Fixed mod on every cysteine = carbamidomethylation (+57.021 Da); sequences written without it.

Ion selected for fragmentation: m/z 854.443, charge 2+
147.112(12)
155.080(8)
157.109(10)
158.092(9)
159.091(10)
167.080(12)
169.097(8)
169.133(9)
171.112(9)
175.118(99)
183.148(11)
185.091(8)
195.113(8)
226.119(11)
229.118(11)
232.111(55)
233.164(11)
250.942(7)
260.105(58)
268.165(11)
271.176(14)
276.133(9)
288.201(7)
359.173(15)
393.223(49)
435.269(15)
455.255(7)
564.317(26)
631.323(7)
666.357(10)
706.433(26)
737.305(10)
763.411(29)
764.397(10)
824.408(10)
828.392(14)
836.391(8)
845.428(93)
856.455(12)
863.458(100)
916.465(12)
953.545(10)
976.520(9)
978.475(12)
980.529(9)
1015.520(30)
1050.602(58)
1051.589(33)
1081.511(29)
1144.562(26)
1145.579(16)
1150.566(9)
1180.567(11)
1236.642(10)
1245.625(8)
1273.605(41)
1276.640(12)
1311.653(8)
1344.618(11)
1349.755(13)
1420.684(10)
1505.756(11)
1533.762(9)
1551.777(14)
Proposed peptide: RFQQAVDAVEEFLR
P(correct): 99%
Other possibilities: none in contention
Chemical formula: C76H118N22O23
Protein: Cytokine-like nuclear factor N-PAC (GLYR1, Q49A26)
Position in protein: 78-91
Taxon: Homo sapiens
Observed mass: 1706.871 Da
Fragment assignments: 157.109 -> y1-H2O | 158.092 -> y1-NH3 | 171.112 -> internal-AV | 175.118 -> y1 | 229.118 -> internal-VE | 271.176 -> y2-NH3 | 276.133 -> internal-FQ | 288.201 -> y2 | 435.269 -> y3 | 564.317 -> y4 | 631.323 -> b5 | 828.392 -> b7-NH3 | 845.428 -> b7 | 863.458 -> y7 | 916.465 -> b8 | 978.475 -> y8 | 1015.520 -> b9 | 1144.562 -> b10 | 1273.605 -> b11 | 1276.640 -> y11 | 1420.684 -> b12 | 1533.762 -> b13 | 1551.777 -> y13

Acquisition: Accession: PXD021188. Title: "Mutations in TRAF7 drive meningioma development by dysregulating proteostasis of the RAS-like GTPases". Taxonomy: Homo sapiens. Sample conditions: material: primary meningeal cells; extract: tryptic digest, total proteome. Peptides were generated by digestion with trypsin. Measurements were performed with Q Exactive HF as the instrument.